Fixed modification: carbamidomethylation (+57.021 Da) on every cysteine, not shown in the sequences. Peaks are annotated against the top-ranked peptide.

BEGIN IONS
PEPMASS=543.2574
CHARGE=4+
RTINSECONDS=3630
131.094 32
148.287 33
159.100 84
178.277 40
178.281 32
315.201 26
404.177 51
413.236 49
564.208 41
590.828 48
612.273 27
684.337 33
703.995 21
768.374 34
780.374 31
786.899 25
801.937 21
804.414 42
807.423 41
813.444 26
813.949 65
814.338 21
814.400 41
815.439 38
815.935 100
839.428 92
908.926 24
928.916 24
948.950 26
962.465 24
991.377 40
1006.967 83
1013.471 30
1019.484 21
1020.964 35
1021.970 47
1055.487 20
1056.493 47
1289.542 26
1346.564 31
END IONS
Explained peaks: 159.100 z1+, 1006.967 c17++, 404.177 c3+, 413.236 z6++, 590.828 z10++, 804.414 z14++, 564.208 c4+, 991.377 c8+, 1346.564 c12+, 1013.471 z17++, 1289.542 c11+, 315.201 z2+, 948.950 z16++, 928.916 c16++
Putative peptide: QEECSPQDNALGLM(+15.99)HLRR
Confidence in the match: 0.99
Next best: none in contention
Modified residues: oxidation on M14
Theoretical neutral mass: 2169.0055 Da
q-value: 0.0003
Measured neutral mass: 2169.000 Da
Stretches of unproven order: S5-D8, N9-L11, L13-L16

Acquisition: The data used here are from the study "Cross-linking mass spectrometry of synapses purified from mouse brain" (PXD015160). In terms of species, the sample is from Mus musculus. The sample: material: hippocampal synaptosomes; treatment: DSSO cross-linking. Digest: trypsin. The mass spectrometer used was LTQ Orbitrap, with ETD as the fragmentation method.